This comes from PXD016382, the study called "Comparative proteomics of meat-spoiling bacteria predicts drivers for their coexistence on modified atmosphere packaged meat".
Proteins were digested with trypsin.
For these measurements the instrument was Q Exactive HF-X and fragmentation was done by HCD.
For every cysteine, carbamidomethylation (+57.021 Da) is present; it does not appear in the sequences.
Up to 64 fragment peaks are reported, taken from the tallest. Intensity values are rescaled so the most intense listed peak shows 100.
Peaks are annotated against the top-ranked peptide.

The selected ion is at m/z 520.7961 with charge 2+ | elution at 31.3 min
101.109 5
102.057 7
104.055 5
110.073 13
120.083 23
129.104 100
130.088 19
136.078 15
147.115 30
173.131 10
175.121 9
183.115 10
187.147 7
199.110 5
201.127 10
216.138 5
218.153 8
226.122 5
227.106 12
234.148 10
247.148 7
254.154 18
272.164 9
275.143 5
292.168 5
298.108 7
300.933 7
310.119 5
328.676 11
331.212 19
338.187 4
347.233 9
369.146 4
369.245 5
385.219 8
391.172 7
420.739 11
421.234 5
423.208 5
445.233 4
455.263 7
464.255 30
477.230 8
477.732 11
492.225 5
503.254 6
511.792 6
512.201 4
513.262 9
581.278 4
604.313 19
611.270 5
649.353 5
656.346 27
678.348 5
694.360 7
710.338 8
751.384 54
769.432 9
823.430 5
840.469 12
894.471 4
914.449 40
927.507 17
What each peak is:
y1-H2O 129.104
y1 147.115
y9 2+ 464.255
y6 656.346
y1-NH3 130.088
b3-H2O 254.154
y9 927.507
Imm-H 110.073
y8 840.469
y8 2+ 420.739
y6 2+ 328.676
b2 201.127
y2 234.148
a2 173.131
b2-H2O 183.115
y7 769.432
b3 272.164
y3 347.233
y7 2+ 385.219
b7 694.360
prec-H2O 2+ 511.792
y2-H2O 216.138
internal LHGD 423.208
internal HGD 310.119
Imm-K 101.109
y4-NH3 445.233
Possible identities:
1. ISALHGDLSK (0.99)
Precursor mass error: +11.0 ppm
Matched intensity: 52%
Backbone bonds with an ion: 7 of 9
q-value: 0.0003
Taxon: Brochothrix thermosphacta
Residues the ladder does not order: H5-D7
Looks chimeric with: MGDHAVVLAK/2 at m/z 520.79, with y2 218.153, b5 512.201, b6 611.270, b7 710.338, b8 823.430